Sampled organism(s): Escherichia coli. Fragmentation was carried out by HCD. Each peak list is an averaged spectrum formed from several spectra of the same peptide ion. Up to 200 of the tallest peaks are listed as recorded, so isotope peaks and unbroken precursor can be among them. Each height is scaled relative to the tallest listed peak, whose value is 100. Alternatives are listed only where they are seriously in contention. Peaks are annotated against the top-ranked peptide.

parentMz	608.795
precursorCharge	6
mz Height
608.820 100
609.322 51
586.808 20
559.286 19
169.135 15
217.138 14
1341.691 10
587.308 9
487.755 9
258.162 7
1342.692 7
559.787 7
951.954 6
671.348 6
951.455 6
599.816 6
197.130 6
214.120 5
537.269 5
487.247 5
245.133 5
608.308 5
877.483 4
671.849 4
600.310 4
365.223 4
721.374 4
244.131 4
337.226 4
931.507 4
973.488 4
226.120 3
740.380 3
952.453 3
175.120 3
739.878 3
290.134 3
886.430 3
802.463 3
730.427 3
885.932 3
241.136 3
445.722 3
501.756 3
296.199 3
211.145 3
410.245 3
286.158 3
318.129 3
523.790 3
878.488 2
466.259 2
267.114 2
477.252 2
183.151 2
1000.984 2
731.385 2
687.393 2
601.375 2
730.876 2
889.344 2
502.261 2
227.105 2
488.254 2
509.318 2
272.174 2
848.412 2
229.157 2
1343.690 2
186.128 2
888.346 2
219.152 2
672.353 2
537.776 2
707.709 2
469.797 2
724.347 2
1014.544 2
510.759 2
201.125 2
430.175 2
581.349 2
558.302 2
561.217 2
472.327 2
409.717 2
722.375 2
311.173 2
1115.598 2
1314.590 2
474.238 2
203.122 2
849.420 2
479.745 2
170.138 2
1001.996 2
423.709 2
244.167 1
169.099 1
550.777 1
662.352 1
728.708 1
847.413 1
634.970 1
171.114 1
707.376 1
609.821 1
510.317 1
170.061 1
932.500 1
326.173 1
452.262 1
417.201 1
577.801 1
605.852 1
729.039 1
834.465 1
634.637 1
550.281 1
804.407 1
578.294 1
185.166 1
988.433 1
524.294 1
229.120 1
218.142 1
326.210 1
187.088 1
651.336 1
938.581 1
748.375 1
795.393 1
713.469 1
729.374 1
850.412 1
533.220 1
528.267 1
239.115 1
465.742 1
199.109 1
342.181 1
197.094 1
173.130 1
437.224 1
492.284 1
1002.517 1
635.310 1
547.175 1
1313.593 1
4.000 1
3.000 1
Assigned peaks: 175.120 = y1, 472.327 = y4, 601.375 = y5, 877.483 = y7, 1014.544 = y8, 1115.598 = y9, 558.302 = y9 2+, 1341.691 = y11, 671.348 = y11 2+, 739.878 = y12 2+, 804.407 = y13 2+, 885.932 = y14 2+, 662.352 = y11-H2O 2+, 730.876 = y12-H2O 2+, 795.393 = y13-H2O 2+, 337.226 = b4-H2O, 671.849 = y11 2+ M+1, 672.353 = y11 2+ M+2, 731.385 = y12-H2O 2+ M+1, 740.380 = y12 2+ M+1, 878.488 = y7 M+1, 886.430 = y14 2+ M+1, 1342.692 = y11 M+1, 1343.690 = y11 M+2
Proposed peptides:
  IALGGGSPM[Oxidation]DAAKIM[Oxidation]WVM[Oxidation]YEHPETHFEELALR, 0.60
  IALGGGSPM[Oxidation]DAAKIM[Oxidation]W[Oxidation]VMYEHPETHFEELALR, 0.25